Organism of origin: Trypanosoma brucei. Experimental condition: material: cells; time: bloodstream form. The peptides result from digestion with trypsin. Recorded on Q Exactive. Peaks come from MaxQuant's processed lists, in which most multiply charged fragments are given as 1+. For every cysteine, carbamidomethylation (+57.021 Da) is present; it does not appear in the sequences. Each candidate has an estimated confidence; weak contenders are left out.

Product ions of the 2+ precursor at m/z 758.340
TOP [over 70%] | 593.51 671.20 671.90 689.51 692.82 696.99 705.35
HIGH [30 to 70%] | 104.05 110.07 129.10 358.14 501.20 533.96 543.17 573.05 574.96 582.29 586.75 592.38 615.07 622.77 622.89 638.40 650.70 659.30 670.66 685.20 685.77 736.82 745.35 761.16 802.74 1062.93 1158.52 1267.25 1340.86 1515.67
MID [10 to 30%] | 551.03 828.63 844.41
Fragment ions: 745.35 y7; 844.41 y8; 1158.52 y11; 692.82 y13^2; 358.14 b3; 129.10 y1-H2O; 1515.67 prec; 104.05 M immonium; 110.07 H immonium
Likeliest peptide: MPEAQDVGTHESSK
Confidence: 90%
Other possibilities: none found
Modified residues: none | Backbone bonds with an ion: 4 of 13 | From protein: Autophagy-related protein 27 (Tb06.4F7.440, Q585Z2) | Protein positions: 210-223 | Observed mass: 1514.665 Da | Order not fixed by the main ion series: P2-E3, A4-D6, G8-K14